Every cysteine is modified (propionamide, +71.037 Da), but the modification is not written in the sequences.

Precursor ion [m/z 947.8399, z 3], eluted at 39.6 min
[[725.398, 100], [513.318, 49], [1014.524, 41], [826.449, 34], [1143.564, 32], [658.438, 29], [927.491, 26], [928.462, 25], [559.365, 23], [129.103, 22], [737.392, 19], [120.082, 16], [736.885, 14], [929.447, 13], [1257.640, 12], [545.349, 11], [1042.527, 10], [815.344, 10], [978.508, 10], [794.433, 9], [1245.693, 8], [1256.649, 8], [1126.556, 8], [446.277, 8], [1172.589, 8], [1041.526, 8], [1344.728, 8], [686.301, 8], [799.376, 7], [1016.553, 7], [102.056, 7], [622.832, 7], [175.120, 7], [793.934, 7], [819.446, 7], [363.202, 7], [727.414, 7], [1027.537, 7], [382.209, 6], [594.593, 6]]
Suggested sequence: VKVAFLPTGDSEVELLESTTPDGPIAR
ID confidence: 90%
Modified residues: none
Chemical formula: C126H205N31O43
Order taken from the database: V1-F5, P7-E12, V13-E14, P21-D22, G23-A26
Assignments: {"Imm-E": 102.056, "Imm-F": 120.082, "y(1)": 175.120, "y(7)^2": 363.202, "internal KVAF": 446.277, "y(5)": 513.318, "b(5)": 545.349, "b(12)^2": 622.832, "b(6)": 658.438, "y(7)": 725.398, "b(14)^2": 736.885, "b(14)^2 M+1": 737.392, "y(8)": 826.449, "y(9)": 927.491, "y(10)": 1014.524, "y(11)-NH3": 1126.556, "y(11)": 1143.564, "y(12)": 1256.649}

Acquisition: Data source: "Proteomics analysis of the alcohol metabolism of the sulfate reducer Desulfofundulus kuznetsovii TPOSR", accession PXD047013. Sample from Desulfofundulus sp. TPOSR. Recorded for this sample: strain: TPOSR (DSM 110707); genome: GCF_011393055.1; material: cells; treatment: lactate (20 mM) as electron donor; time: mid-exponential phase. Protease for the digest: trypsin. The measurements used Orbitrap Exploris 480 as the mass spectrometer and HCD for fragmentation.